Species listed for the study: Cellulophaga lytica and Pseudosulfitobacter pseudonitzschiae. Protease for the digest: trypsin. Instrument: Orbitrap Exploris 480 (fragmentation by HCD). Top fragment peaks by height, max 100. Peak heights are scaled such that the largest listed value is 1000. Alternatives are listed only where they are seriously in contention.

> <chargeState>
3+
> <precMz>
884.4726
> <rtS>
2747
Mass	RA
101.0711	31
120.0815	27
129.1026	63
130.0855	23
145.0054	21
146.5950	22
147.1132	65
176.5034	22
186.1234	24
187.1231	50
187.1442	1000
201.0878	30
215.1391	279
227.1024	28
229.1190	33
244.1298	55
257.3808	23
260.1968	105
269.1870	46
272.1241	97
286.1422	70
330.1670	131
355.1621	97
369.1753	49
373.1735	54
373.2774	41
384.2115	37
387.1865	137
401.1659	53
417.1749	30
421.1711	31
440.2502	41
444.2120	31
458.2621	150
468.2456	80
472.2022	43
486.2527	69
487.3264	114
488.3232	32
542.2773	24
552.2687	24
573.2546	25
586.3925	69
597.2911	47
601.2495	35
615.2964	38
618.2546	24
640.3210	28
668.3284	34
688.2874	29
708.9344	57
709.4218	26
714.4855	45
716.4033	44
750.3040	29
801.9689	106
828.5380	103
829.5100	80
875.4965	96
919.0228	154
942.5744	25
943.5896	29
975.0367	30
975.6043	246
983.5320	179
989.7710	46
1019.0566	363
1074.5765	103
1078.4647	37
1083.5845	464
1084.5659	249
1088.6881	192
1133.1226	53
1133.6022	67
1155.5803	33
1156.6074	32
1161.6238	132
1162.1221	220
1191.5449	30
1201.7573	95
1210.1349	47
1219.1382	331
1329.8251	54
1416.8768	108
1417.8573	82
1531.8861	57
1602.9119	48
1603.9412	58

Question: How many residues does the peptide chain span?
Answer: The peptide is 24 residues long.

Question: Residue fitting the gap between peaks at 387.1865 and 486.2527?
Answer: They sit 99.0662 apart, and that matches valine (V) (residue mass 99.0684).

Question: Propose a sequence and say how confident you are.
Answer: TLDGVEAESFADSQLIFNKVNILK - 99%

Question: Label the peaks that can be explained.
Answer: {"147.1132": "y1", "260.1968": "y2", "373.2774": "y3", "187.1442": "y3^2", "487.3264": "y4", "586.3925": "y5", "714.4855": "y6", "828.5380": "y7", "975.6043": "y8", "1088.6881": "y9", "1201.7573": "y10", "1329.8251": "y11", "1416.8768": "y12", "708.9344": "y12^2", "1531.8861": "y13", "1602.9119": "y14", "801.9689": "y14^2", "875.4965": "y15^2", "919.0228": "y16^2", "983.5320": "y17^2", "1019.0566": "y18^2", "1083.5845": "y19^2", "1133.1226": "y20^2", "1161.6238": "y21^2", "1219.1382": "y22^2", "215.1391": "b2", "330.1670": "b3", "387.1865": "b4", "486.2527": "b5", "615.2964": "b6", "129.1026": "y1-18", "130.0855": "y1-17", "975.0367": "y17-17^2", "1074.5765": "y19-18^2", "1210.1349": "y22-18^2", "369.1753": "b4-18", "468.2456": "b5-18", "597.2911": "b6-18", "668.3284": "b7-18", "458.2621": "a5", "201.0878": "int(EA)", "229.1190": "int(LD)", "272.1241": "int(DGV)", "286.1422": "int(LDG)", "401.1659": "int(DGVE)", "421.1711": "int(SFAD)", "444.2120": "int(DSQL)", "101.0711": "imm(Q)", "120.0815": "imm(F)", "1162.1221": "y21^2+i"}

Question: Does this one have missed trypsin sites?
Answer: missed=1; after K19.

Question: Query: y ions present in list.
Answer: y1, y2, y3, y4, y5, y6, y7, y8, y9, y10, y11, y12, y13, y14, y15, y16, y17, y18, y19, y20, y21 and y22.

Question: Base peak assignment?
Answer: Peak at m/z 187.1442, assigned y3^2: the last 3 residues (ILK), charge 2+.